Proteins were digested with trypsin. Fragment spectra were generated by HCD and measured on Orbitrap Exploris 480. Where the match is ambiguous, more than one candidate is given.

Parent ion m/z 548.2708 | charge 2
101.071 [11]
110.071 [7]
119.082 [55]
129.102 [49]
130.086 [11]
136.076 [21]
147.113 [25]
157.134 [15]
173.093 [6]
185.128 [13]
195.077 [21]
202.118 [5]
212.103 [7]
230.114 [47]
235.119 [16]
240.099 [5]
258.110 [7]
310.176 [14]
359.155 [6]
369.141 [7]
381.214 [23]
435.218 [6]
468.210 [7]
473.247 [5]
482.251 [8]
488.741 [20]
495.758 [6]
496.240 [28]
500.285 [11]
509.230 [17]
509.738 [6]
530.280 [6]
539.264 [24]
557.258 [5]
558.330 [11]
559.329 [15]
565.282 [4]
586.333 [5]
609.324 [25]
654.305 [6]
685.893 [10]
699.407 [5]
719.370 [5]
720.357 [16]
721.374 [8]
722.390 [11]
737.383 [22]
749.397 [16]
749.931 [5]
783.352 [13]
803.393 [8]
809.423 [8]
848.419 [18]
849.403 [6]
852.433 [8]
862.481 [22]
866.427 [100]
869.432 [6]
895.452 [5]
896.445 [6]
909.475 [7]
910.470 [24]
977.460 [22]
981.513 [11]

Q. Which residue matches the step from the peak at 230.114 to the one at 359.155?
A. Measured gap 129.041 versus residue mass 129.043: a match to glutamate (E).

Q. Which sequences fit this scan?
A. {"TQEQLDAYK": "high, 99%"}

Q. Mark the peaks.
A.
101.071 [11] immonium Q
110.071 [7] ?
119.082 [55] ?
129.102 [49] y1-H2O
130.086 [11] y1-NH3
136.076 [21] immonium Y
147.113 [25] y1
157.134 [15] ?
173.093 [6] ?
185.128 [13] ?
195.077 [21] ?
202.118 [5] a2
212.103 [7] b2-H2O
230.114 [47] b2
235.119 [16] ?
240.099 [5] int(QE-H2O)
258.110 [7] int(QE)
310.176 [14] y2
359.155 [6] b3
369.141 [7] ?
381.214 [23] y3
435.218 [6] ?
468.210 [7] ?
473.247 [5] ?
482.251 [8] ?
488.741 [20] y8-H2O^2
495.758 [6] ?
496.240 [28] y4
500.285 [11] ?
509.230 [17] ?
509.738 [6] ?
530.280 [6] ?
539.264 [24] precursor-H2O^2
557.258 [5] ?
558.330 [11] ?
559.329 [15] ?
565.282 [4] ?
586.333 [5] ?
609.324 [25] y5
654.305 [6] ?
685.893 [10] ?
699.407 [5] ?
719.370 [5] y6-H2O
720.357 [16] y6-NH3
721.374 [8] ?
722.390 [11] ?
737.383 [22] y6
749.397 [16] ?
749.931 [5] ?
783.352 [13] ?
803.393 [8] ?
809.423 [8] ?
848.419 [18] y7-H2O
849.403 [6] y7-NH3
852.433 [8] ?
862.481 [22] ?
866.427 [100] y7
869.432 [6] ?
895.452 [5] ?
896.445 [6] ?
909.475 [7] ?
910.470 [24] ?
977.460 [22] y8-NH3
981.513 [11] ?

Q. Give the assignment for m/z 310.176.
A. It is y2 at m/z 310.176: the last 2 residues (YK), charge 1+.